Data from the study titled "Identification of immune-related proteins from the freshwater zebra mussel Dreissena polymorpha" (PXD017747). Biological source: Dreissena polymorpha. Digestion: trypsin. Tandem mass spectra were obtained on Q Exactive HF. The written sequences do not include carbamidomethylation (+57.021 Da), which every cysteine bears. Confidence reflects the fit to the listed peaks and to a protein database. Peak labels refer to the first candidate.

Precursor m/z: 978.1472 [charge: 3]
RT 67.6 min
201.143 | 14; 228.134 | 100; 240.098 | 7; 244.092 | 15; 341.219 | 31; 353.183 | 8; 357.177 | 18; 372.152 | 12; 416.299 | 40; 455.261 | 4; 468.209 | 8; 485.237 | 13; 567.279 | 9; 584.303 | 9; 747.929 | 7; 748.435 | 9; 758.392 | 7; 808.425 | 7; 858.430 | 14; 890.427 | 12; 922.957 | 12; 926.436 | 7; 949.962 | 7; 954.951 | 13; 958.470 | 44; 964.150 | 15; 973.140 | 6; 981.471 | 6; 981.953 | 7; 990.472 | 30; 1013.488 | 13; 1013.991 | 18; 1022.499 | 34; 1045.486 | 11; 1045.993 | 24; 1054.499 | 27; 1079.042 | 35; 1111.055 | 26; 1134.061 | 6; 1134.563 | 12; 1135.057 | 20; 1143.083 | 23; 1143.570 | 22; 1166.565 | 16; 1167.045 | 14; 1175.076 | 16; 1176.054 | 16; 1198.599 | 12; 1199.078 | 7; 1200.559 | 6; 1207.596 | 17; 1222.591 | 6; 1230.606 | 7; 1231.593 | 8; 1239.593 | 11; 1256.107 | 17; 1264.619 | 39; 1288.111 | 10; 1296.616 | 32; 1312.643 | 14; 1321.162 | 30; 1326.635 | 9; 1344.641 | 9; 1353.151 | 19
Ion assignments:
mz,ion
416.299,y3
890.427,y15 2+
954.951,y16 2+
990.472,y17 2+
1054.499,y18 2+
1175.076,y20 2+
1239.593,y21 2+
1296.616,y22 2+
1353.151,y23 2+
228.134,b2
341.219,b3
455.261,b4
584.303,b5
858.430,y15-CH4SO 2+
922.957,y16-CH4SO 2+
958.470,y17-CH4SO 2+
981.471,y17-H2O 2+
981.953,y17-NH3 2+
1022.499,y18-CH4SO 2+
1045.486,y18-H2O 2+
1045.993,y18-NH3 2+
1166.565,y20-NH3 2+
1264.619,y22-CH4SO 2+
1288.111,y22-NH3 2+
1321.162,y23-CH4SO 2+
1344.641,y23-NH3 2+
567.279,b5-NH3
808.425,b7-NH3
1207.596,b11-NH3
244.092,int(NE)
357.177,int(LNE)
372.152,int(NEQ)
485.237,int(LNEQ)
ID: NILNEQLQAEAEM(ox)VEEARETSDRLK (very likely)
Elemental formula: C120H202N36O47S; Precursor error: -1.6 ppm; Matched intensity: 64%; Source protein: Myosin motor domain-containing protein (DPMN_026642, A0A9D4RDQ0); Position in protein: 783-807; Species: Dreissena polymorpha; Order taken from the database: N1-I2, Q6-L7, A11-D22, R23-K25